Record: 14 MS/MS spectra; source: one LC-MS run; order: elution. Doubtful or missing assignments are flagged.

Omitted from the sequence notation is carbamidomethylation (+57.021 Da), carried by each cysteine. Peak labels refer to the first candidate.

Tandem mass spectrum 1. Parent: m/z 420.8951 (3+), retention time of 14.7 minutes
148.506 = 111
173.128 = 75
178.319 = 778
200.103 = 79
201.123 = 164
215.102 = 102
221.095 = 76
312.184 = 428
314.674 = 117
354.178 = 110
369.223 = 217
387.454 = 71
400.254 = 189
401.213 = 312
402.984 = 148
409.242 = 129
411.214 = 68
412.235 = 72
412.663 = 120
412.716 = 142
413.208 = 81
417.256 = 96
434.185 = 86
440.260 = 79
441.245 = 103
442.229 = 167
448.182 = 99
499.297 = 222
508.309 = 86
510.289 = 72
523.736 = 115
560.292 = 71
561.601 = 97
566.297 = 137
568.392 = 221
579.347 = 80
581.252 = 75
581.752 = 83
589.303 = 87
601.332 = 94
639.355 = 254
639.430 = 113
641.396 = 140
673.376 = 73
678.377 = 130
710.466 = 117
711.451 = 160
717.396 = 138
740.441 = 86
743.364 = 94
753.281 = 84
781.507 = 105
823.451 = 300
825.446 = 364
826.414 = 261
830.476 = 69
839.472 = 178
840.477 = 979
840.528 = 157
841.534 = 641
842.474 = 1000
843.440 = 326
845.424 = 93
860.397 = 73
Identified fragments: none made
Hits: unknown
Observed mass: 1259.663 Da

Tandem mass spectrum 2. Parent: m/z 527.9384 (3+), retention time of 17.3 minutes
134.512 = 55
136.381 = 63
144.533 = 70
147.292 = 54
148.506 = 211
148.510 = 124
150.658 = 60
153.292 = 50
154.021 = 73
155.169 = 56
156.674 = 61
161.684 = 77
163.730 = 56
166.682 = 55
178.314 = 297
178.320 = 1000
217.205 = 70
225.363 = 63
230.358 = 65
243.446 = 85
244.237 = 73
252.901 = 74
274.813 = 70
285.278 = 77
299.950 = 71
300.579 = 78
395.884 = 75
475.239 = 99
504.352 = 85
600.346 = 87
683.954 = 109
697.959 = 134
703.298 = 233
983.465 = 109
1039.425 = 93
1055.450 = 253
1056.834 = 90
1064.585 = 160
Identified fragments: none made
Hits: unknown
Observed mass: 1580.793 Da

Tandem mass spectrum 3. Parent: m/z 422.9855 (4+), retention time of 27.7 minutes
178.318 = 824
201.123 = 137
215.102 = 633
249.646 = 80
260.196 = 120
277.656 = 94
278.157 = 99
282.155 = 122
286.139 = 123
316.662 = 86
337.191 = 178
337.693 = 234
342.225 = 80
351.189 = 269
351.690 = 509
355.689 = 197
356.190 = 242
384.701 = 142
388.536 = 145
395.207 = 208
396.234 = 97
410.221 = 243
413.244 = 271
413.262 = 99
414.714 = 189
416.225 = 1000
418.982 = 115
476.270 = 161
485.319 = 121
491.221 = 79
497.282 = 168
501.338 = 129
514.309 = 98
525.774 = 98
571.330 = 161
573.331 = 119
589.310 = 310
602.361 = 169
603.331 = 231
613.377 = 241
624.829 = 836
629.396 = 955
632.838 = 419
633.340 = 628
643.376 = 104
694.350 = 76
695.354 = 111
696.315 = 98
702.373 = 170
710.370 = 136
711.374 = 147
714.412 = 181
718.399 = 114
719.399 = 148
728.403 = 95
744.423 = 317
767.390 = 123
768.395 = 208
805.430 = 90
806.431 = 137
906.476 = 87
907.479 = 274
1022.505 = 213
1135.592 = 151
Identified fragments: none made
Hits: not identified
Observed mass: 1687.913 Da

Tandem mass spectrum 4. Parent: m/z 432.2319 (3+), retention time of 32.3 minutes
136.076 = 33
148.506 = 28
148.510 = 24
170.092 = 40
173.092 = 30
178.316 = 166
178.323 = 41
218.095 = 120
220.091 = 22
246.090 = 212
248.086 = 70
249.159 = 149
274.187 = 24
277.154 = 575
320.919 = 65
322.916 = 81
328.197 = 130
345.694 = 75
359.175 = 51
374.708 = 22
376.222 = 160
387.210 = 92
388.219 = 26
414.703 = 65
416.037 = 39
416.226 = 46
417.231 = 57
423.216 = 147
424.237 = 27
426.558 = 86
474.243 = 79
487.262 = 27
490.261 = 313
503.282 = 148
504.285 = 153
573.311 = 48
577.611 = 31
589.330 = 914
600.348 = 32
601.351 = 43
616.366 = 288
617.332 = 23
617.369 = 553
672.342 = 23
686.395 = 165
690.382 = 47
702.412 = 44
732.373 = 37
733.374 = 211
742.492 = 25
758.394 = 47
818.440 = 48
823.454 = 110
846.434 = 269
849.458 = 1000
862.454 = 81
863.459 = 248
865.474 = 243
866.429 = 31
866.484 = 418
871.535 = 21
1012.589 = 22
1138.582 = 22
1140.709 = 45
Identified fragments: none made
Hits: no peptide assigned
Observed mass: 1293.674 Da

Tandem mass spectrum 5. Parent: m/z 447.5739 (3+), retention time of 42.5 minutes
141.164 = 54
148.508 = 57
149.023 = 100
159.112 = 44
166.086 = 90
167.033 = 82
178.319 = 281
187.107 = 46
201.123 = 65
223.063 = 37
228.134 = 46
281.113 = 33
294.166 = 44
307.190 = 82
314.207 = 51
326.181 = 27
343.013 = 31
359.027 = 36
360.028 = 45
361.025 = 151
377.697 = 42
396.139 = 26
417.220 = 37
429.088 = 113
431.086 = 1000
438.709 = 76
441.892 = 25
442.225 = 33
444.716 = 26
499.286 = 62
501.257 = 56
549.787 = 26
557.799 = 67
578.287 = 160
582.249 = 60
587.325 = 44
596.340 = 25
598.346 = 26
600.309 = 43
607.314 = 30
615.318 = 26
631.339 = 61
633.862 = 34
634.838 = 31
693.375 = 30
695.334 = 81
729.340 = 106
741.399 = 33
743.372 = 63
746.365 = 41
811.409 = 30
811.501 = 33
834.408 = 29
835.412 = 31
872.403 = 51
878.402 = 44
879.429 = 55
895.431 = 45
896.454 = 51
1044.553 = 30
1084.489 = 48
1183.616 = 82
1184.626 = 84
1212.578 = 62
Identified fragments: none made
Hits: none found
Observed mass: 1339.700 Da

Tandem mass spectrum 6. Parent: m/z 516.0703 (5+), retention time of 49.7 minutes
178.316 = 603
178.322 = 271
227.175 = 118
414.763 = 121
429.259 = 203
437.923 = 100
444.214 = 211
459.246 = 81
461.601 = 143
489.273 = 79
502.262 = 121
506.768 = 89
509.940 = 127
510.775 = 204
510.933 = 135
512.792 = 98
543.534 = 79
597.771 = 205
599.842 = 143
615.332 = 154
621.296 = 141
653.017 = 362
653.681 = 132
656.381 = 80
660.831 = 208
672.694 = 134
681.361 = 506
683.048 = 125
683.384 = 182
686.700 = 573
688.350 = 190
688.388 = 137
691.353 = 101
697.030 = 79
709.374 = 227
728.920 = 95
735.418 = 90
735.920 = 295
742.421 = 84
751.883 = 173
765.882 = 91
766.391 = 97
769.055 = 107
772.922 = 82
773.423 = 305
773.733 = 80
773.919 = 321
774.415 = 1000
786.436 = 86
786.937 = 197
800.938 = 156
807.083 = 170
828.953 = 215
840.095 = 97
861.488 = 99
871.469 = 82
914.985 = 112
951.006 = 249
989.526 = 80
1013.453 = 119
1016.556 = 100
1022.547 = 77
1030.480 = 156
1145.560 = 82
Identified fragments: none made
Hits: no peptide assigned
Observed mass: 2575.315 Da

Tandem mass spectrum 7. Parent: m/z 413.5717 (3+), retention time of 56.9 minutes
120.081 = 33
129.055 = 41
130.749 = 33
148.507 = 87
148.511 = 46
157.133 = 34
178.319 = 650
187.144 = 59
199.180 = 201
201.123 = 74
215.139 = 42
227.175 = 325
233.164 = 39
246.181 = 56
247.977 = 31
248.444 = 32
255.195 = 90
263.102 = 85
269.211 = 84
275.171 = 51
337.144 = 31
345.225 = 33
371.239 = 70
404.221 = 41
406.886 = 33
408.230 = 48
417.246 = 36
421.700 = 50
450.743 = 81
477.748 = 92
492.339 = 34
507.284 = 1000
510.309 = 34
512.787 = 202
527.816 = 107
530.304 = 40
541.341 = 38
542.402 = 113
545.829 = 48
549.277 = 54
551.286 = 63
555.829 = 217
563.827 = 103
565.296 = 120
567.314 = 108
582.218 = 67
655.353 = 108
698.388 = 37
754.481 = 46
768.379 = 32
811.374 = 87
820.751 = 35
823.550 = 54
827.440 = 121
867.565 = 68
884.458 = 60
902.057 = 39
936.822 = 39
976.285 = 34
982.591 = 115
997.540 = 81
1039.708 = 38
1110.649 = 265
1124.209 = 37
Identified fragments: none made
Hits: no confident match
Observed mass: 1237.693 Da

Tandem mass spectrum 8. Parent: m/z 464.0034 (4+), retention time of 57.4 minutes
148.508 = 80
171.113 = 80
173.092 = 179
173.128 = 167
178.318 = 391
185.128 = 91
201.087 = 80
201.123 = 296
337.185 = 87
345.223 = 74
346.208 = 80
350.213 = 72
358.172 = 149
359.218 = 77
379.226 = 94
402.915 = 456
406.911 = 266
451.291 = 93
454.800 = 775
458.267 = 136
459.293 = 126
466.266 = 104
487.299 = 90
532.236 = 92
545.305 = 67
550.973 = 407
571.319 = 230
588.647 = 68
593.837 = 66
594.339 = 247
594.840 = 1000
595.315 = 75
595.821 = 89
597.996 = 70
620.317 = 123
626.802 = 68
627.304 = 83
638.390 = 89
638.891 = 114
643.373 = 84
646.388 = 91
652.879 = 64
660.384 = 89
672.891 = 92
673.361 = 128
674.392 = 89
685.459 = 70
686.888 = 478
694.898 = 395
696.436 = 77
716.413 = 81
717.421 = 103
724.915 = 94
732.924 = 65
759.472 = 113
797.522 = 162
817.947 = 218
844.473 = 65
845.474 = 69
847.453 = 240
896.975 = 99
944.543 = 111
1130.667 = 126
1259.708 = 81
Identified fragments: none made
Hits: none found
Observed mass: 1851.984 Da

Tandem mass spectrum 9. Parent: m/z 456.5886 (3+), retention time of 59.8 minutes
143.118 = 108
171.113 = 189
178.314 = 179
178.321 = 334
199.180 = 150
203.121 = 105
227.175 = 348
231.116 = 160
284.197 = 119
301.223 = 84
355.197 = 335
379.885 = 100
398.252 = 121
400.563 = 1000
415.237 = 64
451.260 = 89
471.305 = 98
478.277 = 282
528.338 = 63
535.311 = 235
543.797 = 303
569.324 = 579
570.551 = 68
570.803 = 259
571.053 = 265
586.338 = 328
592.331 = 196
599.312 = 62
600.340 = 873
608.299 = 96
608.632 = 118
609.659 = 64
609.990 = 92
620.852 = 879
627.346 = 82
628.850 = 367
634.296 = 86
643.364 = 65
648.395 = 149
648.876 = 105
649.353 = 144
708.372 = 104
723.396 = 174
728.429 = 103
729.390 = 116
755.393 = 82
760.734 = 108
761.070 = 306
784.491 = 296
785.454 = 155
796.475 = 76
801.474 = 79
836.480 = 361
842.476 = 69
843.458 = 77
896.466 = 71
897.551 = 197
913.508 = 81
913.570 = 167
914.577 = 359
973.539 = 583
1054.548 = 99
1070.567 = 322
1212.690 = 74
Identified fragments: y10+++ = 400.563; y10++ = 600.340; y11++ = 628.850; z9 = 1070.567; y9++ = 543.797; z8++ = 478.277; z10++ = 592.331; z6 = 729.390; z7 = 842.476
Hits:
1. [-17.0265]-QGLDILGPCKRK, 25%
2. none of these, 75%
Observed mass: 1366.744 Da

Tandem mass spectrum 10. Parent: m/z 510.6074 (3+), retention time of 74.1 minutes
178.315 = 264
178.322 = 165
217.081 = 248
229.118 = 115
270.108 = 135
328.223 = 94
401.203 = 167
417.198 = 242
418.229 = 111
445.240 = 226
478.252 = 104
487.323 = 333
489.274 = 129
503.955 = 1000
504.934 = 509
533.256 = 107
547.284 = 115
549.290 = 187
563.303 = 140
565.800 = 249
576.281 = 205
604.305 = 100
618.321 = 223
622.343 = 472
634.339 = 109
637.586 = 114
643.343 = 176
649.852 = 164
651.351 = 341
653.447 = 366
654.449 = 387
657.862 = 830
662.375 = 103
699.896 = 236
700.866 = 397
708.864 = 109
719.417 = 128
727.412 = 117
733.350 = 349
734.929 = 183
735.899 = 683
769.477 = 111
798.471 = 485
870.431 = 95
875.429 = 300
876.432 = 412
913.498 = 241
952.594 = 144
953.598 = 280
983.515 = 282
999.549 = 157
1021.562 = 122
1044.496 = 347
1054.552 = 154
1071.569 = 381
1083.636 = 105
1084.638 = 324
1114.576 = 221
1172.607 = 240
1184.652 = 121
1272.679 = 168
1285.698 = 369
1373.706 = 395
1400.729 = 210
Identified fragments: none made
Hits: unassigned
Observed mass: 1528.800 Da

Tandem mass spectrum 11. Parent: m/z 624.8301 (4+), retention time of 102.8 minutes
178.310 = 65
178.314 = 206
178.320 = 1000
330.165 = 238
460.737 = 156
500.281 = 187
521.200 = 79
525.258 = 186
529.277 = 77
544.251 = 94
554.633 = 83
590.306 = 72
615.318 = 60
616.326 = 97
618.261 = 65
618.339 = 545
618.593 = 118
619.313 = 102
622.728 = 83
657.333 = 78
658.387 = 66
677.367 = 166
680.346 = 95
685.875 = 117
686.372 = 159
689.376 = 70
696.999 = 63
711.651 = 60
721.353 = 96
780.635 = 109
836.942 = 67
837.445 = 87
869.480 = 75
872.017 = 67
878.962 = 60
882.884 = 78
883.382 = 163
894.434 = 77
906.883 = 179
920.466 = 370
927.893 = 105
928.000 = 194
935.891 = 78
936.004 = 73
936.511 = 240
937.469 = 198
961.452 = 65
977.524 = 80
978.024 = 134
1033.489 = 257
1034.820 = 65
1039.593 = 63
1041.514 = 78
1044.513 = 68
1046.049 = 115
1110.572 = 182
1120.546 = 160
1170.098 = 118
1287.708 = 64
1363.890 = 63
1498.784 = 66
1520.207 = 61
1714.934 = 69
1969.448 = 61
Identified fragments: none made
Hits: none found
Observed mass: 2495.291 Da

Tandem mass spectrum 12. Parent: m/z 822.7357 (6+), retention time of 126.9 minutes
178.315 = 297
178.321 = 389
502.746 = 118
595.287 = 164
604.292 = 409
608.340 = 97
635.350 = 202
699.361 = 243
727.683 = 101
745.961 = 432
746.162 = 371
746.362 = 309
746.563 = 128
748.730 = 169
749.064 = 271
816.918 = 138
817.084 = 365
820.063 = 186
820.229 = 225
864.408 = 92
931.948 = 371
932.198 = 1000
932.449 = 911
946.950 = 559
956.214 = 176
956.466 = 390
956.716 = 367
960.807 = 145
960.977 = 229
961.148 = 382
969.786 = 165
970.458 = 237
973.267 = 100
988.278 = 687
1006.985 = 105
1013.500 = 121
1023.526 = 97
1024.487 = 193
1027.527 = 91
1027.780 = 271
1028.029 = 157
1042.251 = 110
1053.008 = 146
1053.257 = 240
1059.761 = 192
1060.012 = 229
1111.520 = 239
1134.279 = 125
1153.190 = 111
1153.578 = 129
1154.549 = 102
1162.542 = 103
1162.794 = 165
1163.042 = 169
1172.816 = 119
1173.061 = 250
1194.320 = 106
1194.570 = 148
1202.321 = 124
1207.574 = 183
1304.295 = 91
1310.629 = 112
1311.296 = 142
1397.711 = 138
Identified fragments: none made
Hits: unidentified
Observed mass: 4930.371 Da

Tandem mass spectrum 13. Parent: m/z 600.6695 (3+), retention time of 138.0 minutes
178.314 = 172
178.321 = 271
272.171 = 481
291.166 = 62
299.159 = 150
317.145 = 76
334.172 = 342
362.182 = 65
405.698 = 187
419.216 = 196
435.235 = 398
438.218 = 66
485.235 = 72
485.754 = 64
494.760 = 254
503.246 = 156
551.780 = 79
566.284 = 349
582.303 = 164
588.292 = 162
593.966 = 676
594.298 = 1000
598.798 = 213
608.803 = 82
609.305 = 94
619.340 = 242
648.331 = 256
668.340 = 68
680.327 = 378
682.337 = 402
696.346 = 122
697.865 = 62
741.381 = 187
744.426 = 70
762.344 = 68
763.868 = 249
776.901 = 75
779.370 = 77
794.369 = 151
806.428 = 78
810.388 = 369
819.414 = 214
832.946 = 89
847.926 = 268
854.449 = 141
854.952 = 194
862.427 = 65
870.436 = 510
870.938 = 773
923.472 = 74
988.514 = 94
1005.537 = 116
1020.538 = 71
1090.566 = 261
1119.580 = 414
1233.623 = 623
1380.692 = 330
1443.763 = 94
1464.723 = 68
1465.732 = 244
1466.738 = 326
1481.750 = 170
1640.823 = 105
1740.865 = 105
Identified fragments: none made
Hits: unknown
Observed mass: 1798.987 Da

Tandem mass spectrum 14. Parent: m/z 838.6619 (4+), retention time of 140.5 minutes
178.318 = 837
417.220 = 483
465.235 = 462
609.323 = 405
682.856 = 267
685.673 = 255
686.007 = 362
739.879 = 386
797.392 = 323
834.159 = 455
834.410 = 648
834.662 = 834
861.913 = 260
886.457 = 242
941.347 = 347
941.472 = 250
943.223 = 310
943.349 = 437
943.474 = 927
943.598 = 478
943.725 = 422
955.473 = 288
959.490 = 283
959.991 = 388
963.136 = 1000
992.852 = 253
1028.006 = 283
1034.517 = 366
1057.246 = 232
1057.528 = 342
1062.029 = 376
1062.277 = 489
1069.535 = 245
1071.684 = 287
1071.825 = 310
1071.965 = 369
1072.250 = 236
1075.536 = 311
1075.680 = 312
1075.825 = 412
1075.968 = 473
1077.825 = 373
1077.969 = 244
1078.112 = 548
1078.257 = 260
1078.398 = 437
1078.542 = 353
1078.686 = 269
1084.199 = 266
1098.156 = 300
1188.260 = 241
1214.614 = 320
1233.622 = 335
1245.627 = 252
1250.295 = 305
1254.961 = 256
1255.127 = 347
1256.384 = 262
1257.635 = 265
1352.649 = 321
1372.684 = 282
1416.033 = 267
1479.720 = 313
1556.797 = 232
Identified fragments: none made
Hits: none found
Observed mass: 3350.618 Da

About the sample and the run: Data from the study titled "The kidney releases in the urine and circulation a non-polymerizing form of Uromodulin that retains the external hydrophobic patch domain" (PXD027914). The study asks whether a non-polymerizing form of uromodulin that keeps the external hydrophobic patch (THP+EHP) exists in urine and serum. Uromodulin was immunoprecipitated from human urine (after removing polymerizing THP) or from serum and digested with trypsin or chymotrypsin to map its C terminus by LC-MS/MS with different fragmentation modes. Sample details: organism: Homo sapiens; method: Orbitrap Fusion Lumos, trypsin digest, EThcD. Digested with trypsin. The method of fragmentation was EThcD.